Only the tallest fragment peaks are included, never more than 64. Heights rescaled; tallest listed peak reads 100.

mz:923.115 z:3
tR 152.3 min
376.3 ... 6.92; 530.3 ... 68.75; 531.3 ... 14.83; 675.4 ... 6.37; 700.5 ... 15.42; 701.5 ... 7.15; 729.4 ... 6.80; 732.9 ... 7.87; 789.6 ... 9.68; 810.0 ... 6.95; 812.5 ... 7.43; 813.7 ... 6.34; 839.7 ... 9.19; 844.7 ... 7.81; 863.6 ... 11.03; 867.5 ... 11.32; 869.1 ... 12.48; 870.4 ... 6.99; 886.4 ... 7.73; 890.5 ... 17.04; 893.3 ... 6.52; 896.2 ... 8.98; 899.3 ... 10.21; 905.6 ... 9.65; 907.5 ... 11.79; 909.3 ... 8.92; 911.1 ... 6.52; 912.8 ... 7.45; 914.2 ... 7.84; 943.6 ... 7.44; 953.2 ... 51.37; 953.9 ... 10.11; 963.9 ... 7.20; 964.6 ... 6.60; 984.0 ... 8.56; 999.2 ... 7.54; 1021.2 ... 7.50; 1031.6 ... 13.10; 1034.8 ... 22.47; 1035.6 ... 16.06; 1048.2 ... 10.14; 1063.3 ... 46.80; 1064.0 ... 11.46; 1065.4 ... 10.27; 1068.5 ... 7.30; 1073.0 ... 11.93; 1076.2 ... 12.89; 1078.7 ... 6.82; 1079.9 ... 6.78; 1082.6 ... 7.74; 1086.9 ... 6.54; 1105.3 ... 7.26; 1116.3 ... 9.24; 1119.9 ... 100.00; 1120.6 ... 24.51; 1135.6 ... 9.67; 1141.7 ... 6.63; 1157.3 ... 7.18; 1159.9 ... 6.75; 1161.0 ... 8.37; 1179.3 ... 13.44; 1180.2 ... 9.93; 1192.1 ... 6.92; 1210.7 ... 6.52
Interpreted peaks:
- 530.3: y4
- 531.3: y4 isotope
- 700.5: y6
- 839.7: b12++
- 863.6: y7
- 953.2: b14++
- 964.6: b6
- 1034.8: b15++
- 1063.3: b16++
- 1105.3: y18++
- 1119.9: b17++
Proposed peptides: {"(tmt)-EEAC(cam)NMAWELLTQVYGIPEER": 0.90}
Modified residues: a TMT 6/10/11-plex tag on the N-terminus and carbamidomethylation on C4; Chemical formula: C118[13C]4H188N29[15N]O39S2; Explained intensity: 42%; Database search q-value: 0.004; From protein: Alanine--tRNA ligase, mitochondrial (AARS2, Q5JTZ9); Position in protein: 146-166; Order not shown by the fragments: E1-A3, C4-M6, A7-T12, Q13-V14, P18-R21

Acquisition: Organism: Homo sapiens. Proteins were digested with trypsin. Recorded with CID fragmentation (instrument: Orbitrap Fusion Lumos). MS2 resolution: low (0.5 m/z tolerance).